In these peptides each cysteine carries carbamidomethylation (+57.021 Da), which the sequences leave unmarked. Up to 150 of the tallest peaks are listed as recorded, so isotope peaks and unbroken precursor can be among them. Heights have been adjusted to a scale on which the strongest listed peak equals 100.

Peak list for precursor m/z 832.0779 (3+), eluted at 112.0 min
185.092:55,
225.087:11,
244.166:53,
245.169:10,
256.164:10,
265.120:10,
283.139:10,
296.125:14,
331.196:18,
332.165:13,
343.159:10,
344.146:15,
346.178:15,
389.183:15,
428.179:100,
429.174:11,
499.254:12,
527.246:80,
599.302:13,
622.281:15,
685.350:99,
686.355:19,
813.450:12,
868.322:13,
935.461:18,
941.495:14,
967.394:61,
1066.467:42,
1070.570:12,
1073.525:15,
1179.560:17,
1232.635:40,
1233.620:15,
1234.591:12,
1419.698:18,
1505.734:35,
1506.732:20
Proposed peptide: (+26)-ASENVVTYVSWYQQKPEQSPK
Assignment confidence: 0.90
PTMs: an acetaldehyde adduct on the N-terminus; Monoisotopic mass: 2493.2176 Da; Mass error: -2.3 ppm; Explained intensity: 65%; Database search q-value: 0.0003; Protein match: Ig kappa chain V-V region MOPC 21 (P01634); Measured neutral mass: 2493.212 Da; Stretches of unproven order: A1-S2, E3-N4, V6-V9, S10-W11, Y12-Q13, P16-Q18, P20-K21
Fragment assignments: 244.166: y2; 331.196: y3; 685.350: y6; 813.450: y7; 941.495: y8; 1232.635: y10; 1505.734: y12; 185.092: b2; 428.179: b4; 527.246: b5; 296.125: b3-H2O; 1073.525: b18-H2O++; 499.254: a5; 265.120: internal TY; 343.159: internal ENV; 245.169: y2 isotope; 686.355: y6 isotope; 1506.732: y12 isotope

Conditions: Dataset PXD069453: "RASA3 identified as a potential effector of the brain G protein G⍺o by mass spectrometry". The specimen is from Mus musculus. Experimental condition: material: whole brain lysate immunoprecipitate; treatment: control IgG IP; extract: gel plug in-gel tryptic digest. The protease used was trypsin. Acquisition was done on Q Exactive Plus.